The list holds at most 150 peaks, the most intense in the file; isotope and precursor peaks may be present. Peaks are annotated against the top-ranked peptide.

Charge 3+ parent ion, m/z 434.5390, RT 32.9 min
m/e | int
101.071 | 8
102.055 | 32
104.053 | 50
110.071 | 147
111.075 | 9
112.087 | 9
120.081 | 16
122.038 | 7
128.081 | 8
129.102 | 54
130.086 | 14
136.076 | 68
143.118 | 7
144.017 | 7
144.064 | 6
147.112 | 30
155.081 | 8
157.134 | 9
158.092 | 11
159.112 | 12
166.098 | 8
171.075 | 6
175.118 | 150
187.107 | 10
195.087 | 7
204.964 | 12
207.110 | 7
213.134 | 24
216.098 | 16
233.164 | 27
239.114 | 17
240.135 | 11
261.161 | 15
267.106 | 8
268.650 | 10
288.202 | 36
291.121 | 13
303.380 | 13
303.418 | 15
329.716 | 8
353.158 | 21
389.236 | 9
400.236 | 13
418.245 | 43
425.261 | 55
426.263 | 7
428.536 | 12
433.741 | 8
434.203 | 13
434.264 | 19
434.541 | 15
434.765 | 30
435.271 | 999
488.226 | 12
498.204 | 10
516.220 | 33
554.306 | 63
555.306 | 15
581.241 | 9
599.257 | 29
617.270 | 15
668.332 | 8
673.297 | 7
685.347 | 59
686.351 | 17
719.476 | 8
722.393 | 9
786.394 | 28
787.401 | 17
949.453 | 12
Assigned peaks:
| m/z | ion |
|---|---|
| 175.12 | y1+ |
| 288.20 | y2+ |
| 425.26 | y3+ |
| 213.13 | y3++ |
| 554.31 | y4+ |
| 685.35 | y5+ |
| 786.39 | y6+ |
| 949.45 | y7+ |
| 239.11 | b2+ |
| 353.16 | b3+ |
| 516.22 | b4+ |
| 617.27 | b5+ |
| 158.09 | y1-NH3+ |
| 268.65 | y4-H2O++ |
| 498.20 | b4-H2O+ |
| 599.26 | b5-H2O+ |
| 488.23 | a4+ |
| 428.54 | parent-H2O+++ |
| 434.54 | parent+++ |
| 216.10 | int TN |
| 102.06 | immonium E |
| 104.05 | immonium M |
| 110.07 | immonium H |
| 112.09 | immonium R-NH3 |
| 136.08 | immonium Y |
| 111.08 | immonium H 13C |
| 426.26 | y3+ 13C |
| 555.31 | y4+ 13C |
| 686.35 | y5+ 13C |
| 787.40 | y6+ 13C |
Proposed peptides: {"HTNYTMEHIR": "99%"}
Modifications: none | Formula: C55H84N18O17S | Mass error: -2.4 ppm | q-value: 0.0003

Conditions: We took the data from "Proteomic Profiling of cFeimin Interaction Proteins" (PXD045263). The sample comes from Homo sapiens. The sample: strain: HSkMC; material: skeletal muscle cells; genotype: overexpression of Flag-tagged cFeimin; treatment: adenoviral infection; bait Flag-cFeimin; time: 48 h differentiation; extract: anti-Flag (DYKDDDK) agarose pull-down; fraction: gel region 75-150 kDa. For digestion, trypsin was used. Run on Orbitrap Fusion, fragmented with HCD.